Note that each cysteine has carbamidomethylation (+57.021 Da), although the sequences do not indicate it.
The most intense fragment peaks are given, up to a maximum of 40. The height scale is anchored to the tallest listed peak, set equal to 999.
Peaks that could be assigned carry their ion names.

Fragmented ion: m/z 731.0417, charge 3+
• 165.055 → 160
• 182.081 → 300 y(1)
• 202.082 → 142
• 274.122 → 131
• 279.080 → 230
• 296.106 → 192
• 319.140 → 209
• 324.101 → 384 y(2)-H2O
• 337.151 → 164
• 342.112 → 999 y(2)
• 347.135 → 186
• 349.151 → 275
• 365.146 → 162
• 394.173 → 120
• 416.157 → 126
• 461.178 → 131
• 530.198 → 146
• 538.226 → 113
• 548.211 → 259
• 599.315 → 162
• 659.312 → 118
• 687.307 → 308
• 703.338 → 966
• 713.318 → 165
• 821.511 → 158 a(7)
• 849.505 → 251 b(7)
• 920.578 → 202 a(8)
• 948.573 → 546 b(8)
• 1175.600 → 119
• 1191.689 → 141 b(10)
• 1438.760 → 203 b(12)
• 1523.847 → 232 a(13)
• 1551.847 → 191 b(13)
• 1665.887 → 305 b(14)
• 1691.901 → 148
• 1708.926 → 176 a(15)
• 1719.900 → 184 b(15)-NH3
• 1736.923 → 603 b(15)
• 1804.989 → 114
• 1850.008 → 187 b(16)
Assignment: TQHKRVVVKDSCINAICY
Confidence: very high
Molecular formula: C93H155N29O28S2 | Error: -0.2 ppm | Share of listed intensity explained: 51% | Neutral mass: 2190.103 Da

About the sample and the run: The biological material was derived from Caenorhabditis elegans. Digestion: chymotrypsin.